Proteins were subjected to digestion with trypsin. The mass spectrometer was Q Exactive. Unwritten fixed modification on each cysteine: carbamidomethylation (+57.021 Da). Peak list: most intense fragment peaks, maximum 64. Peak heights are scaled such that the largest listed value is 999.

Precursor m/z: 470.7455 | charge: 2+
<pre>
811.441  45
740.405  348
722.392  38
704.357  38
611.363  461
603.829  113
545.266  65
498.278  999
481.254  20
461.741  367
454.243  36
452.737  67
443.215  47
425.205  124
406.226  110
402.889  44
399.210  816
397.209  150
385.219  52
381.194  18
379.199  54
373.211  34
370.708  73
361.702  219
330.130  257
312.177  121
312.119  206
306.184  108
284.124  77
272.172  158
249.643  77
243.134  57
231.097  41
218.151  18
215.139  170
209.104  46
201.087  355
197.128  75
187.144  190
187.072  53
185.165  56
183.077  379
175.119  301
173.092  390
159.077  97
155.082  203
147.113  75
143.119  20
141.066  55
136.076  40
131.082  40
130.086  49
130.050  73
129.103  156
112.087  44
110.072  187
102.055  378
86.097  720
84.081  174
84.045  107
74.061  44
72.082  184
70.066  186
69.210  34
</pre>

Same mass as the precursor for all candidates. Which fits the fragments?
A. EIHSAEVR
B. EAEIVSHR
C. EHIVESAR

B, EAEIVSHR.

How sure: very high
Fragment matches: 498.278 (y4), 399.210 (y3), 86.097 (imm(L/I)), 611.363 (y5), 173.092 (a2), 183.077 (b2-H2O), 102.055 (a1), 461.741 (p-H2O++), 201.087 (b2), 740.405 (y6), 175.119 (y1), 330.130 (b3), 361.702 (y6-H2O++), 312.119 (b3-H2O), 110.072 (imm(H)), 72.082 (imm(V)), 215.139 (int. EI-CO), 425.205 (b4-H2O), 312.177 (y2), 406.226 (y7++), 306.184 (y5++), 84.045 (imm(E-H2O)), 249.643 (y4++), 370.708 (y6++), 243.134 (int. EI), 443.215 (b4), 811.441 (y7), 112.087 (imm(R-NH3)), 722.392 (y6-H2O), 481.254 (y4-NH3)